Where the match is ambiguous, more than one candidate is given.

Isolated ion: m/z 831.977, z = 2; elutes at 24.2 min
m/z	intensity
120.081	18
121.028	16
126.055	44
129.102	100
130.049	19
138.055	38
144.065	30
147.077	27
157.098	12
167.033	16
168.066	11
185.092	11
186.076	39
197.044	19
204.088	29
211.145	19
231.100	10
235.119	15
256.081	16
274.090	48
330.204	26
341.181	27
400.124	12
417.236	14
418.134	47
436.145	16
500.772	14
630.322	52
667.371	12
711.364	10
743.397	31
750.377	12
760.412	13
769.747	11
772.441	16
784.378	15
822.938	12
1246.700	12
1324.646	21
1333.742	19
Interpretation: KISSGKSSPFKVSPLT
Reliability: probable, 90%
Modifications: none
Chemical formula: C75H127N19O23
Monoisotopic mass: 1661.9352 Da
Matched intensity: 15%
Cleavages seen: 4 of 15
Protein: Caveolae-associated protein 2 (CAVIN2, O95810)
Residues: 281-296
Neutral mass: 1661.939 Da
Residues whose order the peaks leave open: K1-I2, S3-V12, P14-L15
Ions assigned: 120.081: imm. F | 330.204: y3 | 417.236: y4 | 667.371: b13 2+ | 711.364: y14 2+ | 772.441: b15 2+ | 822.938: parent-H2O 2+ | 1246.700: b12 | 1333.742: b13

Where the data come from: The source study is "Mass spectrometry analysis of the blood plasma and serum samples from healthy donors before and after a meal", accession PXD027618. The specimen is from Homo sapiens. Conditions of this sample: material: blood serum; clinical group: healthy; extract: endogenous peptides (below 10 kDa ultrafiltrate, C18 desalted). Measurement was carried out with no protease digestion. The mass spectrometer was Q Exactive HF.